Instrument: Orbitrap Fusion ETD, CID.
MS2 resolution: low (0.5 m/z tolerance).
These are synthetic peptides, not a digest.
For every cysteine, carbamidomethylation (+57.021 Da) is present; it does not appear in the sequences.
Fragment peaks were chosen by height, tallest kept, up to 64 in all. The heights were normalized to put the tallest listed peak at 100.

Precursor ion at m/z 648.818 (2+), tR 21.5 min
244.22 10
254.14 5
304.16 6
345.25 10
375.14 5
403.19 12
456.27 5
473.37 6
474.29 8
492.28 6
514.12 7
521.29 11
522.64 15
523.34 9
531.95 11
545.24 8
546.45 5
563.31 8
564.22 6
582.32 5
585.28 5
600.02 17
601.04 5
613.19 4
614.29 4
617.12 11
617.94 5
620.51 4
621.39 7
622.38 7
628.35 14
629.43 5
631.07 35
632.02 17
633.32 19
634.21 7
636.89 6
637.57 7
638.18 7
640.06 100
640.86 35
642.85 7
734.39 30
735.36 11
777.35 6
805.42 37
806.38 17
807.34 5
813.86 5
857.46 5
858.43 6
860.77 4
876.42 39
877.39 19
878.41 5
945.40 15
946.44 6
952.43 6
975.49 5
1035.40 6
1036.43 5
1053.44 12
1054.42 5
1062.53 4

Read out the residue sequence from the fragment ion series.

Precursor neutral mass is 1295.621 Da (m/z 648.818, charge state 2+).

y-ion ladder, read starting at the C-terminus, from H2O plus a proton (19.018):
y2 244.22: +225.20 = a gap that may be K/Q + P (this step gives no order)
y3 345.25: +101.03 = T
y4 473.37: +128.12 = K/Q
y5 633.32: +159.95 = C(+57.02)
y6 734.39: +101.07 = T
y7 805.42: +71.03 = A
y8 876.42: +71.00 = A
y9 975.49: +99.07 = V
y10 1062.53: +87.04 = S
Delta mass, final y ion to intact peptide (MH+): 234.10 = a gap that may be A + Y, or F + S, or H + P, or M(+15.99) + S (this step gives no order)

The b series is read from the N-terminus and starts from a proton (1.007):
b? 492.28: +491.27 = an open gap
b? 563.31: +71.03 = A
b? 952.43: +389.12 = an open gap
b? 1053.44: +101.01 = T
Interval from the last b ion to the full peptide (MH+ less H2O): 225.18 = a gap that may be K/Q + P (this step gives no order)

What the steps support is (234.10 Da)SVAATC(K/Q)T(225.20 Da); they leave the rest open.

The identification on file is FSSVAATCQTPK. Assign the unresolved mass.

234.10: FS, 234.100 by calculation
225.20: PK, 225.148 by calculation
Whole peptide: calculated 1295.618 Da, measured 1295.621.

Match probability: 0.99
What each peak is: {"244.22": "y2", "304.16": "b3-H2O", "345.25": "y3", "403.19": "b4-H2O", "456.27": "y4-NH3", "473.37": "y4", "474.29": "b5-H2O", "492.28": "b5", "531.95": "y10²⁺", "545.24": "b6-H2O", "563.31": "b6", "633.32": "y5", "634.21": "y5 M+1", "640.06": "p-H2O²⁺", "734.39": "y6", "735.36": "y6 M+1", "805.42": "y7", "858.43": "y8-H2O", "876.42": "y8", "877.39": "y8 M+1", "952.43": "b9", "975.49": "y9", "1035.40": "b10-H2O", "1053.44": "b10", "1054.42": "b10 M+1", "1062.53": "y10"}